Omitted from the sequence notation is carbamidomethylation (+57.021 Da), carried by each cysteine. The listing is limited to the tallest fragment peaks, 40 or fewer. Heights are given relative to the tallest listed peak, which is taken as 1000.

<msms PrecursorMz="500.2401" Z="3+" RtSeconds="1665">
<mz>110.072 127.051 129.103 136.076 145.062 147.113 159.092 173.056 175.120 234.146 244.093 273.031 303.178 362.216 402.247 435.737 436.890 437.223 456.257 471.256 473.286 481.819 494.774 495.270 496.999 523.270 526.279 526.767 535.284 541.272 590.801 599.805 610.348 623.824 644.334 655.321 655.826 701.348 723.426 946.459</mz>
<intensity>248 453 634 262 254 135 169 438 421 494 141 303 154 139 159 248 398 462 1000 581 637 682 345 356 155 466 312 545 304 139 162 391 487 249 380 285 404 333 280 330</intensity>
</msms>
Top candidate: GDQEQAM(ox)LHAVQR (99%)
Mods: oxidation on M7 | Monoisotopic mass: 1497.6994 Da | Precursor mass error: -0.6 ppm | Share of listed intensity explained: 51% | Organism: Homo sapiens | Neutral mass: 1497.698 Da | Residues the ladder does not order: G1-D2
Labelled peaks:
456.257 y4-NH3
473.286 y4
471.256 y8²⁺
526.767 y9-NH3²⁺
610.348 y5
173.056 b2
175.120 y1
655.826 y11-NH3²⁺ M+1
599.805 y10²⁺
535.284 y9²⁺
655.321 y11-NH3²⁺
723.426 y6
145.062 a2
435.737 y7²⁺
110.072 Imm-H
590.801 y10-H2O²⁺
402.247 y3
303.178 y2
244.093 internal DQ
362.216 y6²⁺

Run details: Source organism: Homo sapiens. enzyme=trypsin. Fragment ions were generated by HCD.